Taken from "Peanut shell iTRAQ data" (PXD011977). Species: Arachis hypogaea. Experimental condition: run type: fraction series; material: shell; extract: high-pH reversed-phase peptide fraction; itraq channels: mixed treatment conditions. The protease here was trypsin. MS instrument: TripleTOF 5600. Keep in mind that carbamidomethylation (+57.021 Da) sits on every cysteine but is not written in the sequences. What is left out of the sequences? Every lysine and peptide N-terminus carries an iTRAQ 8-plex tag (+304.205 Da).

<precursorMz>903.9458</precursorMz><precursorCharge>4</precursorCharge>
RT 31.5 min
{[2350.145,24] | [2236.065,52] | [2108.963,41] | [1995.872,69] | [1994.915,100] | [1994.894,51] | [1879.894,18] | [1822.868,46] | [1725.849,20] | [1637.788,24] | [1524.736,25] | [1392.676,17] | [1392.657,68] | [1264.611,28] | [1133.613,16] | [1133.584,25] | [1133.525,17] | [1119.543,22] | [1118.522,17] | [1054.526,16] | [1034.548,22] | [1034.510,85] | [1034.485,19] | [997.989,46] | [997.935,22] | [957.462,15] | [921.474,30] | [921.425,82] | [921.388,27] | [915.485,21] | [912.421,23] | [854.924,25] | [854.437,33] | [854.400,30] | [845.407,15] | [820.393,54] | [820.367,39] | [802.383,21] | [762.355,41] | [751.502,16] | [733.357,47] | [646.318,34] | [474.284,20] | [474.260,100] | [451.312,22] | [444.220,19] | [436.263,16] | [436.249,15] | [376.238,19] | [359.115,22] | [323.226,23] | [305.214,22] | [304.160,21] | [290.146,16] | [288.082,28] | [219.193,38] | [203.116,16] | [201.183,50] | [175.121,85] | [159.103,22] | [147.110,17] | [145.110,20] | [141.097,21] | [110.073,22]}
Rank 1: MHEGRPHAGDMIAN[Deamidated]GDIQLMVITSSGDALDR [80%]
Peak labels: 175.121 -> y1, 290.146 -> y2, 474.260 -> y4, 646.318 -> y6, 733.357 -> y7, 820.367 -> y8, 921.425 -> y9, 1034.510 -> y10, 1133.584 -> y11, 1264.611 -> y12, 436.249 -> b1, 915.485 -> b5, 1392.676 -> b10, 762.355 -> b11²⁺, 854.437 -> b13²⁺, 1822.868 -> b14, 1879.894 -> b15, 1994.915 -> b16, 2236.065 -> b18, 1118.522 -> b18²⁺, 802.383 -> y8-H2O, 845.407 -> b13-H2O²⁺, 288.082 -> N[Deamidated]GD internal, 110.073 -> imm(H), 305.214 -> intact tag